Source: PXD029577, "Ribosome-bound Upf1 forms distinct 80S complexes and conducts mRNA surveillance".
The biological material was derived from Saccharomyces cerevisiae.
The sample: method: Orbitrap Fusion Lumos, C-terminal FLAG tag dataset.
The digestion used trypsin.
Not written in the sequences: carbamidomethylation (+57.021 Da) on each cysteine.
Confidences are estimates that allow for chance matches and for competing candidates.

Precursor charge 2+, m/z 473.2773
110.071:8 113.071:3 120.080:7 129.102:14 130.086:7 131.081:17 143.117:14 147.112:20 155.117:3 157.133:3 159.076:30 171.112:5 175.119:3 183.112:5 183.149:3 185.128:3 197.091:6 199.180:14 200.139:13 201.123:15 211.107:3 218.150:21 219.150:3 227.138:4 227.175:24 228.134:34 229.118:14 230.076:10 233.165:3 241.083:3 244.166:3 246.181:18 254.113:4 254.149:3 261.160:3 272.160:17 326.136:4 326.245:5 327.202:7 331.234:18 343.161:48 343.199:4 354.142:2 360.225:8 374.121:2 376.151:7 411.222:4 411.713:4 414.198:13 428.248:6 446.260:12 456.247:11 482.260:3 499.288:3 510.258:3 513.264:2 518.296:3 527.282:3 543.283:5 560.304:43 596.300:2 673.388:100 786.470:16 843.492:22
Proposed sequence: TGILNDLAK at M+1, 90% or KGSINGKNK, 5%
Modifications: none
Explained intensity: 81%
Bond coverage: 8 of 8
Order not shown by the fragments: none
Peak labels (top candidate): 673.388 y6+, 343.161 int. LND, 560.304 y5+, 228.134 int. LN, 159.076 b2+, 227.175 int. IL, 843.492 y8+, 218.150 y2+, 147.112 y1+, 331.234 y3+, 131.081 a2+, 272.160 b3+, 786.470 y7+, 201.123 y2-NH3+, 199.180 int. IL-CO, 229.118 int. DL, 143.117 int. GI-CO, 129.102 y1-H2O+, 200.139 y2-H2O+, 414.198 int. NDLA, 446.260 y4+, 456.247 int. ILND, 230.076 int. ND, 130.086 y1-NH3+, 428.248 y4-H2O+, 171.112 int. GI, 543.283 y5-NH3+, 499.288 b5+, 254.149 b3-H2O+, 185.128 int. LA, 157.133 int. LA-CO, 244.166 a3+, 482.260 b5-NH3+, 596.300 b6-H2O+